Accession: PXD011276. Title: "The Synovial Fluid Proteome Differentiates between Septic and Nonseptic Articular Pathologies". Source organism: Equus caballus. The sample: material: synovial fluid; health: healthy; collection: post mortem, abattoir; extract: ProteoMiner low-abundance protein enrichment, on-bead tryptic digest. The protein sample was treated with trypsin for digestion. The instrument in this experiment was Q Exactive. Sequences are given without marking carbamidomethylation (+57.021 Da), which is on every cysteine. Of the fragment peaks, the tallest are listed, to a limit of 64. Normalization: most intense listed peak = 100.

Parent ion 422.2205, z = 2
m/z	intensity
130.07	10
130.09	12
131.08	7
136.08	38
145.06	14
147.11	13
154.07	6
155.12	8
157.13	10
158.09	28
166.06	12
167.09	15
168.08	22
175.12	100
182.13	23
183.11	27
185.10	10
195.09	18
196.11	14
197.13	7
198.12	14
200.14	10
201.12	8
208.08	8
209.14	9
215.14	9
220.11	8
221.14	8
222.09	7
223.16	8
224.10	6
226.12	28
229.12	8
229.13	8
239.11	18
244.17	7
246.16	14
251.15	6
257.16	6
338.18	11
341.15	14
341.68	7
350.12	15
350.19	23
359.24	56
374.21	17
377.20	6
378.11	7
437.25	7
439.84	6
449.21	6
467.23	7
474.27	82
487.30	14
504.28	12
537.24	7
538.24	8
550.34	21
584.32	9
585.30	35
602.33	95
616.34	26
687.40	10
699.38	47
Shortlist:
  GSPQDLAR (confident)
Mods: none | Chemical formula: C34H58N12O13 | Bond coverage: 6 of 7 | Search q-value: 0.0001 | Precursor neutral mass: 842.426 Da
Annotation:
145.06	b2
158.09	y1-NH3
175.12	y1
198.12	internal PQ-CO
201.12	internal DL-CO
224.10	b3-H2O
226.12	internal PQ
229.12	internal DL
229.13	y2-NH3
246.16	y2
341.15	internal PQD
341.68	y6-NH3²⁺
350.19	y6²⁺
359.24	y3
474.27	y4
584.32	y5-H2O
585.30	y5-NH3
602.33	y5
699.38	y6